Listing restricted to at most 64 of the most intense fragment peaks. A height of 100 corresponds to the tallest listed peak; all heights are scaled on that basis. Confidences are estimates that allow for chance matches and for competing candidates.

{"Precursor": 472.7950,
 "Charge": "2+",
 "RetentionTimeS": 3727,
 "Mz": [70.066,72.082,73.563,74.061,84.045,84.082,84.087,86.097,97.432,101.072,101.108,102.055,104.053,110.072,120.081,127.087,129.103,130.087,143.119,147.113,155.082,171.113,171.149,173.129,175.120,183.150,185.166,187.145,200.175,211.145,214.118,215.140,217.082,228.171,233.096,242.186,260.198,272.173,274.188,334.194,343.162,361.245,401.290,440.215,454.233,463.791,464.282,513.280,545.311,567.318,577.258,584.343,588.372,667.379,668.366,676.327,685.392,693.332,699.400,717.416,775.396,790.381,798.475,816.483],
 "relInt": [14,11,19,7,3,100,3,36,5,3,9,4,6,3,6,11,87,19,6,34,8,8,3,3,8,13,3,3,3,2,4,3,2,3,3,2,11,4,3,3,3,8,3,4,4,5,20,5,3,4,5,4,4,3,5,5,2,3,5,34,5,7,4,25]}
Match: KVENLTLK (confidence 99%)
PTMs: none
Matched intensity: 72%
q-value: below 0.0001
Peak labels:
m/z 147.113: y1
m/z 260.198: y2
m/z 361.245: y3
m/z 588.372: y5
m/z 717.416: y6
m/z 816.483: y7
m/z 228.171: b2
m/z 584.343: b5
m/z 685.392: b6
m/z 798.475: b7
m/z 129.103: y1-H2O
m/z 130.087: y1-NH3
m/z 242.186: y2-H2O
m/z 699.400: y6-H2O
m/z 211.145: b2-NH3
m/z 454.233: b4-NH3
m/z 567.318: b5-NH3
m/z 667.379: b6-H2O
m/z 668.366: b6-NH3
m/z 334.194: b6-H2O²⁺
m/z 101.108: a1
m/z 200.175: a2
m/z 463.791: p-H2O²⁺
m/z 464.282: p-NH3²⁺
m/z 343.162: internal VEN
m/z 72.082: V immonium
m/z 74.061: T immonium
m/z 84.045: E-H2O immonium
m/z 84.082: K-NH3 immonium
m/z 86.097: L/I immonium
m/z 102.055: E immonium

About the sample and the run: Sample organism: Mus musculus. Proteins were proteolysed with trypsin. Mass spectrometer: Q Exactive Plus. Fragmentation method: HCD.